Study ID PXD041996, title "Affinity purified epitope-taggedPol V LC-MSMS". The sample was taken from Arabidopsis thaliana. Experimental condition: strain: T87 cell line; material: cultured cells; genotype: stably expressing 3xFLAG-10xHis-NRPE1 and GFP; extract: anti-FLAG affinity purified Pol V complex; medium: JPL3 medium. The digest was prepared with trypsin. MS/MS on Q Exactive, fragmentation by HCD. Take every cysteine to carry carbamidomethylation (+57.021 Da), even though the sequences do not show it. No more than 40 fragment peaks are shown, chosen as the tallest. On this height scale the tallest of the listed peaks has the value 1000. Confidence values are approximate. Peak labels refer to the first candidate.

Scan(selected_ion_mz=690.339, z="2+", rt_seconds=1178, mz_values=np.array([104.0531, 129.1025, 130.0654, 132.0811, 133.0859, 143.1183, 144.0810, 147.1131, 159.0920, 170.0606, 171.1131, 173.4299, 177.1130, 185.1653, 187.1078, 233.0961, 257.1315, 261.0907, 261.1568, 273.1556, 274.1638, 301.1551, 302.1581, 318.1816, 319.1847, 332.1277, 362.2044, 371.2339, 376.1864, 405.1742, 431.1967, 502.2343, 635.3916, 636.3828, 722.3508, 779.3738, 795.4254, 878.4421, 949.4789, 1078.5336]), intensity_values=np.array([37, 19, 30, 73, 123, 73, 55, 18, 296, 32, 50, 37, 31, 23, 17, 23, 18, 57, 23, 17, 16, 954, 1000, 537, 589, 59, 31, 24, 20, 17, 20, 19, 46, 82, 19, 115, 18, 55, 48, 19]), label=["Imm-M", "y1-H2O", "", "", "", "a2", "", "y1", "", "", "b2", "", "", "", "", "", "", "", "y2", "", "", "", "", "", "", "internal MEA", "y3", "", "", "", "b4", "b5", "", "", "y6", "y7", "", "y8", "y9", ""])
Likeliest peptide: AVMEAVGSCLTNK 0.99
Modified residues: only the fixed ones | Elemental formula: C56H98N16O20S2 | Bonds covered: 8 of 12 | Measured neutral mass: 1378.663 Da | Order taken from the database: A1-V2, M3-E4, S8-L10